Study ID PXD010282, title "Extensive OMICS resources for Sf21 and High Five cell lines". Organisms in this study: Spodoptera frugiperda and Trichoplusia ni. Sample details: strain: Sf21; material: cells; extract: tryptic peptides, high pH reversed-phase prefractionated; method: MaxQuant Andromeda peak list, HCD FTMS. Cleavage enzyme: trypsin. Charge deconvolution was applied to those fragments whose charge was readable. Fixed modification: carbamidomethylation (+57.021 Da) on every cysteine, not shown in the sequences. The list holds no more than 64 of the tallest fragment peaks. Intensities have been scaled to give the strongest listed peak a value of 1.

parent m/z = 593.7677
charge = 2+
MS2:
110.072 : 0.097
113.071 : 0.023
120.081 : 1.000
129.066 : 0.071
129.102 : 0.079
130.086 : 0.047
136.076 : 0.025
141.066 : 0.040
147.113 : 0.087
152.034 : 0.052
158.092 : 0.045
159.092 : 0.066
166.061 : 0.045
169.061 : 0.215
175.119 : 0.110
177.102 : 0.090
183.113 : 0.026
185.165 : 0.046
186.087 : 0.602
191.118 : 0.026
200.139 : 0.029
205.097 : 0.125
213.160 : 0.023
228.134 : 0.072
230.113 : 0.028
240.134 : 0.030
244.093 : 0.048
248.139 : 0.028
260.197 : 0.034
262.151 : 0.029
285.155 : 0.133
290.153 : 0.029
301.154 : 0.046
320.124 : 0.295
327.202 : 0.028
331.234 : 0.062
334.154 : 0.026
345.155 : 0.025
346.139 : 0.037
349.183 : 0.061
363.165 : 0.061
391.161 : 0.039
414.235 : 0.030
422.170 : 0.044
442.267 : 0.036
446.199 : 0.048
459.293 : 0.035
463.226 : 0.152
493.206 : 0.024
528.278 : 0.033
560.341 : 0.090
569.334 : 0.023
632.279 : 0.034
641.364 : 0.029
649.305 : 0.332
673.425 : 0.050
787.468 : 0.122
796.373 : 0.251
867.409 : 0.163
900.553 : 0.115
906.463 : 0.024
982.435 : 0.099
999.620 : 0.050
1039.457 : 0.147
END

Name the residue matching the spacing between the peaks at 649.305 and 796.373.
Measured gap 147.068 versus residue mass 147.068: a match to phenylalanine (F).

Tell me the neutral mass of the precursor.
Multiplying (m/z − 1.00728) by 2 gives a neutral mass of 1185.521 Da.

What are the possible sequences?
FGDAFWNSSR
Estimated probability: 99%

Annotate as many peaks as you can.
immonium F	120.081
y5+	649.305
b3+	320.124
y6+	796.373
y7+	867.409
y4+	463.226
y9+	1039.457
b2+	205.097
y1+	175.119
y8+	982.435
a2+	177.102
immonium W	159.092
a4+	363.165
y3+	349.183
int GDA	244.093
y4-NH3+	446.199
y1-NH3+	158.092
b4+	391.161
y5-NH3+	632.279
y2+	262.151
int FW	334.154

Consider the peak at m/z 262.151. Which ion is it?
At m/z 262.151 the ion is y2+, which denotes the last 2 residues (SR), charge 1+.